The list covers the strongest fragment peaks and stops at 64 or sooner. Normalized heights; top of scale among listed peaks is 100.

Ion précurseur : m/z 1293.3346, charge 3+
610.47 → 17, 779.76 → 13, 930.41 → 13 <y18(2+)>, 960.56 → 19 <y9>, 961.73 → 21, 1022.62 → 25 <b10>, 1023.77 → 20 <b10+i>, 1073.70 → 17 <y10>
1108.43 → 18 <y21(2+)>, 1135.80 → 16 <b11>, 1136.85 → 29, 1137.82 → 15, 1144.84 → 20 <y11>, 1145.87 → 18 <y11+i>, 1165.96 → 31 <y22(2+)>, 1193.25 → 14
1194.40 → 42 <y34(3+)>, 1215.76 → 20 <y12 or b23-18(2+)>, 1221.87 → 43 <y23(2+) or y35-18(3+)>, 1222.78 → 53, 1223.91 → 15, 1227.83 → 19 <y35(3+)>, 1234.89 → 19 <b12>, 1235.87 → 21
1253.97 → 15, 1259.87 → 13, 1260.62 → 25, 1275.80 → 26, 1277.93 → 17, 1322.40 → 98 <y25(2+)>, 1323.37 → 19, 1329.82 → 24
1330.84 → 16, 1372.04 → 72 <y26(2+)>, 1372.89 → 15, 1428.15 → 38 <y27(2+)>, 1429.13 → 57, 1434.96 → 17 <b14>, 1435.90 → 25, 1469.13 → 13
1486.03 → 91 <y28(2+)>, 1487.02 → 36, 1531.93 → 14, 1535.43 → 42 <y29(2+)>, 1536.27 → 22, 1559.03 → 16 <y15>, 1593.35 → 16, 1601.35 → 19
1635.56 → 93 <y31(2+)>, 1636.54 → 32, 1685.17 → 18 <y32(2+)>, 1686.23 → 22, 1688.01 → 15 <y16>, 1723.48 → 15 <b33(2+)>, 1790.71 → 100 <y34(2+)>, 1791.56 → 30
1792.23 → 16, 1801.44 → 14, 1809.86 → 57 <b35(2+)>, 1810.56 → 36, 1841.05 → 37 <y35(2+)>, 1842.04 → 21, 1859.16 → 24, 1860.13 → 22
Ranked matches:
1) VPTPNVSLVDLVAELNQEVTAEEVN(deam)AALKEAAEGDLK as its M+1 isotope, moderate, 65%
2) VPTPNVSLVDLVAELN(deam)QEVTAEEVN(deam)AALKEAAEGDLK, very low, 10%
A deamidated peptide is hard to tell from a heavier isotope of the unmodified one.

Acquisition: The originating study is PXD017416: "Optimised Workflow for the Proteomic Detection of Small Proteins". The sample was prepared from Bacillus subtilis subsp. subtilis str. 168. Conditions of this sample: strain: 168 trp+; material: cells (intracellular proteins); extract: Arg-C digest; method: LTQ Orbitrap Elite, CID. Fragmentation: CID. Fragment tolerance: 0.5 m/z.